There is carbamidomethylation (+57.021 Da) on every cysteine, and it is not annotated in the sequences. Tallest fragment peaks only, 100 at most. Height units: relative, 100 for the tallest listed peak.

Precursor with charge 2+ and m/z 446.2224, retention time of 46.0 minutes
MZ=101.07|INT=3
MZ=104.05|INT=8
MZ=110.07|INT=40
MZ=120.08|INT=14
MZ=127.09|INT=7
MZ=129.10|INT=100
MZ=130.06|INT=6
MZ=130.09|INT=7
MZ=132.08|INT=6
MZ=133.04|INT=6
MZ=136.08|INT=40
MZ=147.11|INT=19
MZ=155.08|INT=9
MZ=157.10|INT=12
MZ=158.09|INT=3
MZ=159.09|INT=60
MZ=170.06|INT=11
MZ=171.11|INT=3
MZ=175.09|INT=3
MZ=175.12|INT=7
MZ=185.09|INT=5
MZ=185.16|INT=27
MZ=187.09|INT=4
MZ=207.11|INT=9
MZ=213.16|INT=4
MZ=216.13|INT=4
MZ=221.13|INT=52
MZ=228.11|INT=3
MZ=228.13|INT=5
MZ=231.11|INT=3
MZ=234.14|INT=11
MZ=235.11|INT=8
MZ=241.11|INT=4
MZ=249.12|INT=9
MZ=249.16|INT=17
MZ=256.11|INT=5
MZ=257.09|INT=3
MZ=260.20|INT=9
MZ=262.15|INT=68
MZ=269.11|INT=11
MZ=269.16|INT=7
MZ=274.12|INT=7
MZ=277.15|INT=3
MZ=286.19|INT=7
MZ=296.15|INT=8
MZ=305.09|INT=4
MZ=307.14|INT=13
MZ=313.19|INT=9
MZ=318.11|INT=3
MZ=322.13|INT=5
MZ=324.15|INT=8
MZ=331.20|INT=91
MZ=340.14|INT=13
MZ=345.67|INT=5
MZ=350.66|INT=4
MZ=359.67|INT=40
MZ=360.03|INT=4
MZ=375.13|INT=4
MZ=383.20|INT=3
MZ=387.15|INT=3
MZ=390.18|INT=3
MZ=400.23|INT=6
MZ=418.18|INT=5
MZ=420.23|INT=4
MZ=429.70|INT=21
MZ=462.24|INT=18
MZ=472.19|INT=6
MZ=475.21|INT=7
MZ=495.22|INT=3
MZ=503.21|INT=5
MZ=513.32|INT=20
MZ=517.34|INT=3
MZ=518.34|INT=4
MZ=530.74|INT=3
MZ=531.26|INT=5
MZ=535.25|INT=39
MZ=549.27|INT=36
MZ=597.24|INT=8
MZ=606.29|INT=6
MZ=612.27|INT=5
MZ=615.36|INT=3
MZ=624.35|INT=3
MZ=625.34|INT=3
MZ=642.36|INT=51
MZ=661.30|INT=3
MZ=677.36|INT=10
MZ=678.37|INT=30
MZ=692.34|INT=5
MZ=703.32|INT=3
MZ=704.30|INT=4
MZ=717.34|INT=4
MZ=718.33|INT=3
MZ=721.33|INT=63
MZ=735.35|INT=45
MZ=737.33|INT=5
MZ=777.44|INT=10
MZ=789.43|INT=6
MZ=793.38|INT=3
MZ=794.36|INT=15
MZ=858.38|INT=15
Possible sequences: {"GVWSMPSK": 0.99}
Calculated monoisotopic mass: 890.4320 Da; Error: -2.0 ppm; Matched intensity: 35%; Bond coverage: 6 of 7; Source protein: Palmitoyl-protein thioesterase ABHD10, mitochondrial (ABHD10, Q9NUJ1); Residues: 201-208; Observed mass: 890.430 Da; Order not shown by the fragments: G1-V2
Peak assignments:
| m/z | ion |
|---|---|
| 104.05 | imm M |
| 129.10 | a2 |
| 130.09 | y1-17 |
| 147.11 | y1 |
| 157.10 | b2 |
| 159.09 | imm W |
| 216.13 | y2-18 |
| 234.14 | y2 |
| 313.19 | y3-18 |
| 331.20 | y3 |
| 359.67 | y6-17^2 |
| 462.24 | y4 |
| 531.26 | y5-18 |
| 549.27 | y5 |
| 717.34 | y6-18 |
| 718.33 | y6-17 |
| 735.35 | y6 |

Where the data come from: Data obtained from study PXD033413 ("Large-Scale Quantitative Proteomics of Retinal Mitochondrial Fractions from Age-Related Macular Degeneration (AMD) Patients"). Taxon: Homo sapiens. Experimental condition: material: retinal pigment epithelium, organelle-enriched fraction; clinical group: early AMD (Minnesota Grading System stage 2). Protein cleavage by trypsin. Instrument | Orbitrap Fusion Lumos.